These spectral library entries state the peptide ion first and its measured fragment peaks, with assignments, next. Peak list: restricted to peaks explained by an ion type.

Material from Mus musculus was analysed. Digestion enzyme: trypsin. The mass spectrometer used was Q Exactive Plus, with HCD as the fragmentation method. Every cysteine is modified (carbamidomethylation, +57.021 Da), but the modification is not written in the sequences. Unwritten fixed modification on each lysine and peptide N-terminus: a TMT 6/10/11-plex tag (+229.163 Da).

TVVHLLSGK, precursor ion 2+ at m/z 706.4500
110.071	20	Imm-H
223.154	8	internal-HL-CO
230.169	100	tag ion
237.133	8	internal-VH
251.149	13	internal-HL
303.221	17	a1
331.216	65	b1
336.201	6	internal-VVH
350.216	8	internal-VHL
376.274	17	y1
402.289	27	a2
412.273	12	b2-H2O
430.284	96	b2
433.295	34	y2
501.357	13	a3
520.326	67	y3
529.352	84	b3
633.409	73	y4
638.415	17	a4
666.410	67	b4
697.446	13	prec-H2O²⁺
746.493	44	y5
751.496	8	a5
779.492	35	b5
883.550	46	y6
892.574	17	b6
982.617	19	y7
1081.678	6	y8
How sure: confident, 99%

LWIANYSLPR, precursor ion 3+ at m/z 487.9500
136.075	63	Imm-Y
158.092	9	y1-NH3
159.091	15	Imm-W
175.118	26	y1
186.087	11	internal-AN
230.169	37	tag ion
250.118	10	internal-NY-CO
255.144	56	y2-NH3
272.171	39	y2
278.113	8	internal-NY
315.258	20	a1
343.253	81	b1
385.254	20	y3
472.286	54	y4
501.337	14	a2
529.332	100	b2
614.421	11	a3
635.348	22	y5
642.415	43	b3
713.452	21	b4
732.364	12	y6-NH3
749.391	22	y6
803.400	12	y7-NH3
820.426	7	y7
827.494	12	b5
How sure: confident, 99%

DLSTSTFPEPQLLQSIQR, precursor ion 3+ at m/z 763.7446
120.081	100	Imm-F
175.118	25	y1
198.123	14	internal-PQ-CO
199.107	26	internal-PE-CO
226.118	71	internal-PQ
227.102	30	internal-PE
230.169	44	tag ion
339.201	23	internal-PQL
345.196	21	b1
458.279	19	b2
503.292	16	y4
527.301	10	b3-H2O
541.817	16	y9²⁺
545.311	21	b3
631.350	19	y5
646.358	17	b4
715.377	15	b5-H2O
733.390	20	b5
744.433	26	y6
816.426	42	b6-H2O
834.437	28	b6
857.517	26	y7
953.511	10	a7
963.493	12	b7-H2O
981.504	14	b7
1082.627	43	y9
1308.723	17	y11
How sure: confident, 99%